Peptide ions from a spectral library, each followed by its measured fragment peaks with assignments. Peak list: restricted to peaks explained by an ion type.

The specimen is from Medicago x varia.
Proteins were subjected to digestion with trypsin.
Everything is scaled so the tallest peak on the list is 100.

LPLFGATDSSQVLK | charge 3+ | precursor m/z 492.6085
<pre>
101.0713 (21) "imm Q"
120.0810 (100) "imm F"
129.0659 (18) "internal-GA"
129.1025 (41) "y1-18"
130.0866 (33) "y1-17"
147.1128 (58) "y1"
175.0711 (11) "internal-SS"
183.1494 (43) "a2"
205.0973 (9) "internal-FG"
211.1440 (33) "b2"
216.0972 (13) "internal-SQ"
217.0806 (8) "internal-TD"
233.1646 (25) "internal-LF-28"
242.1851 (9) "y2-18"
260.1968 (22) "y2"
261.1597 (11) "internal-LF"
315.1654 (13) "internal-SQV"
324.2301 (8) "b3"
358.2141 (9) "internal-PLF"
359.2645 (12) "y3"
402.1964 (9) "internal-SSQV"
486.2725 (17) "internal-PLFGA"
487.3277 (13) "y4"
528.3157 (14) "b5"
571.3594 (13) "a6"
574.3574 (23) "y5"
599.3554 (13) "b6"
661.3879 (34) "y6"
776.4133 (22) "y7"
</pre>
Assignment confidence: very high, 99%